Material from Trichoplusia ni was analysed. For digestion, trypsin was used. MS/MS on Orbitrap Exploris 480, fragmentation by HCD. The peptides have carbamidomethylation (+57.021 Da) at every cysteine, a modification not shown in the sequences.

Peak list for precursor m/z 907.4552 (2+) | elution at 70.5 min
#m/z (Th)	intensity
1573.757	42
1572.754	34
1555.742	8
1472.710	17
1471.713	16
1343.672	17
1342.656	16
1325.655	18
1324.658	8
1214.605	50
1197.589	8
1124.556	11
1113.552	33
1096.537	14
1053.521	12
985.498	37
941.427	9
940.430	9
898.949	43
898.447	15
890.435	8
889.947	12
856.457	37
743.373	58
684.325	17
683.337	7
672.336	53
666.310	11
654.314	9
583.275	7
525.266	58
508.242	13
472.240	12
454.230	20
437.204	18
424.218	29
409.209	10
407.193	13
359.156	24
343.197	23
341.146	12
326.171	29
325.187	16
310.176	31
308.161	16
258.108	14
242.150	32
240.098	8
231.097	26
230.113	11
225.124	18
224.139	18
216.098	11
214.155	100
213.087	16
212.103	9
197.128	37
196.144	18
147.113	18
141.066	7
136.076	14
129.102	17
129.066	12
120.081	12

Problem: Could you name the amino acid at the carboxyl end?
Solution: Lysine, symbol K.

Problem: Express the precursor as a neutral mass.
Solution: 1812.896 Da, the result of (m/z minus 1.00728) times 2.

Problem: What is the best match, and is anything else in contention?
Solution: QLTEQTQELAFTNYK, 0.99

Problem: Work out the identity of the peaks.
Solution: 214.155 a2; 743.373 y6; 525.266 y4; 672.336 y5; 1214.605 y10; 1573.757 y13 13C; 856.457 y7; 985.498 y8; 1572.754 y13; 1113.552 y9; 242.150 b2; 310.176 y2; 424.218 y3; 326.171 b3-NH3; 231.097 int TE; 359.156 int TEQ; 343.197 b3; 454.230 b4-H2O; 147.113 y1; 224.139 b2-H2O; 225.124 b2-NH3; 129.102 y1-H2O; 1472.710 y12 13C; 684.325 b6-NH3; 213.087 int TE-H2O; 1342.656 y11; 325.187 b3-H2O; 1471.713 y12; 898.447 precursor-H2O++; 136.076 imm Y; 1096.537 y9-NH3; 258.108 int EQ; 508.242 y4-NH3; 407.193 y3-NH3; 1053.521 b9-H2O; 120.081 imm F; 341.146 int TEQ-H2O; 472.240 b4; 230.113 int QT; 1124.556 b10-H2O; 216.098 int TN; 941.427 b8-NH3; 212.103 int QT-H2O; 940.430 b8-H2O; 1324.658 y11-H2O; 1197.589 y10-NH3; 240.098 int EQ-H2O; 683.337 b6-H2O; 583.275 b5-NH3